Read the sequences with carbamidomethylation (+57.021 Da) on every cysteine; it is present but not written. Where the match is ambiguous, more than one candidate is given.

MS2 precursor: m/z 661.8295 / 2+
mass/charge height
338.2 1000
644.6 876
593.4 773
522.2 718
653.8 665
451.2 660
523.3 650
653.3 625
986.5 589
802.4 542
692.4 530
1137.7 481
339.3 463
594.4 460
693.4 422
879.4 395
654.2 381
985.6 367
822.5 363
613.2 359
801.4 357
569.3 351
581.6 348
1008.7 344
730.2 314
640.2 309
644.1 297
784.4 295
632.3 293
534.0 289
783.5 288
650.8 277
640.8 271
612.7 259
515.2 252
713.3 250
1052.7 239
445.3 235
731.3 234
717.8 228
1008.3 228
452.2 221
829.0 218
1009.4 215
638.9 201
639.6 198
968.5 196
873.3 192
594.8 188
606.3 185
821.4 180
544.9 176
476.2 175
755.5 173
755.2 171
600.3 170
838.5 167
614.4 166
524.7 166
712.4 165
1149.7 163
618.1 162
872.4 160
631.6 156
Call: SVEEGEVAALYR, 0.99
Mods: none
Theoretical neutral mass: 1321.6514 Da
Precursor error: -5.2 ppm
Share of listed intensity explained: 27%
Organism: Prymnesium parvum
Marked peaks: y2 = 338.2, y5 = 593.4, y4 = 522.2, y3 = 451.2, y6 = 692.4, b6-H2O = 613.2, b8 = 801.4, b7 = 730.2, b4 = 445.3, y3+i = 452.2, y7 = 821.4, b6-H2O+i = 614.4, b7-H2O = 712.4, b9 = 872.4

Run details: The material is from Prymnesium parvum. Recorded for this sample: strain: 12B1; material: lyophilized cell pellet; extract: tryptic peptides (urea/SDS lysate). Peptides were generated by digestion with trypsin. Instrument: Orbitrap Fusion (fragmentation by CID). Fragment masses are of low resolution, good to about 0.5 m/z.